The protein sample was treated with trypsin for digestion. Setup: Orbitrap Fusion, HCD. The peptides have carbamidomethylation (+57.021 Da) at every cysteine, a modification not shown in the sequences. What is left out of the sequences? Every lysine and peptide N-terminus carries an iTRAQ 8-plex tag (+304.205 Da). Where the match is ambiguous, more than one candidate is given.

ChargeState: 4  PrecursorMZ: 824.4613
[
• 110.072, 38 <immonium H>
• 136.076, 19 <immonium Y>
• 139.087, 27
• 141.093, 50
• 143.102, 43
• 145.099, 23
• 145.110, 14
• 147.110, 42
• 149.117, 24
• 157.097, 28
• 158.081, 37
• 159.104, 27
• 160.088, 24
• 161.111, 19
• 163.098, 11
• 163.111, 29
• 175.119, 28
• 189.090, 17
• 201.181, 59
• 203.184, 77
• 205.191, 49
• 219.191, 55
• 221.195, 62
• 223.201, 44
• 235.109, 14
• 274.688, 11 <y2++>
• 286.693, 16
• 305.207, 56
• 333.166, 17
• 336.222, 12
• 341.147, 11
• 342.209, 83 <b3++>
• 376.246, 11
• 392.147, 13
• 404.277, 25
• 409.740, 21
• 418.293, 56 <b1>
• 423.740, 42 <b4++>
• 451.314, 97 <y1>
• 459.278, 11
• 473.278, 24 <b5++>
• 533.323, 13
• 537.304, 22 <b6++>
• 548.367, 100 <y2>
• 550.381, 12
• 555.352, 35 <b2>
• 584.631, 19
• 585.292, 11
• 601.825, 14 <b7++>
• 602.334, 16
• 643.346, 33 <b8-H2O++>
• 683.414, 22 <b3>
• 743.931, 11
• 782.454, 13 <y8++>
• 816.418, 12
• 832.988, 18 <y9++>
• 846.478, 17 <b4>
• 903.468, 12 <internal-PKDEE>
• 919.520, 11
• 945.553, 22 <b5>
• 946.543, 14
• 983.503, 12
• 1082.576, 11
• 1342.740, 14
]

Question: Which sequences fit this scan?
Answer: LHQYVQETVIDTPKDEEIPK
ID confidence: 99%
Other contenders: none

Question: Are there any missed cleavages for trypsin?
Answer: Missed cleavage count: 1; located after K14.